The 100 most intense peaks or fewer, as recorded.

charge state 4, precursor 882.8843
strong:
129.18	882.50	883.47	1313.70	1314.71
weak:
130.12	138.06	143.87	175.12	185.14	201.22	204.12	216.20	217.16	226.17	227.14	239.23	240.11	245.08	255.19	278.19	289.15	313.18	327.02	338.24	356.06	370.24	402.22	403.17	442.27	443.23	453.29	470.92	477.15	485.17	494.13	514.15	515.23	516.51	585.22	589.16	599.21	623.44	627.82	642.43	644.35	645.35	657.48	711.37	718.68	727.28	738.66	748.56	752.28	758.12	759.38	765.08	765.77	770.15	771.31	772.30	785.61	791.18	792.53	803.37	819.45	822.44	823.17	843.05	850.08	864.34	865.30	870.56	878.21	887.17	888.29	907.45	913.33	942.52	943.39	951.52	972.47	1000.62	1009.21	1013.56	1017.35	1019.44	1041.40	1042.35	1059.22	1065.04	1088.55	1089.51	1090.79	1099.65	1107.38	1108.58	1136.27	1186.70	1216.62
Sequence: QKSDAEEDGVTGS[Phospho]QDEEDSKPKAEEDEILNR [80%]; alternatively QKSDAEEDGVT[Phospho]GSQDEEDSKPKAEEDEILNR [15%]
Fragment annotation for the first candidate:
175.12,y1
289.15,y2
402.22,y3
515.23,y4
644.35,y5
759.38,y6
888.29,y7
1017.35,y8
1088.55,y9
1216.62,y10
657.48,y11++
822.44,y14++
887.17,y15++
951.52,y16++
1009.21,y17++
129.18,b2++
1108.58,b20++
1136.27,y20-H3PO4++
1186.70,y21-H3PO4++
1041.40,b10-H2O
1313.70,y11 or y23++
645.35,y5 iso1
1089.51,y9 iso1

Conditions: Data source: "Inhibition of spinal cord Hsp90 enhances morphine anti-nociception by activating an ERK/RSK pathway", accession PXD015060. The sample originates from Mus musculus. Recorded for this sample: material: spinal cord lysate; extract: SDS-PAGE gel slice, in-gel trypsin digest. What were the spectra measured on? Orbitrap Fusion Lumos. Expect fragment mass errors of up to 0.5 m/z.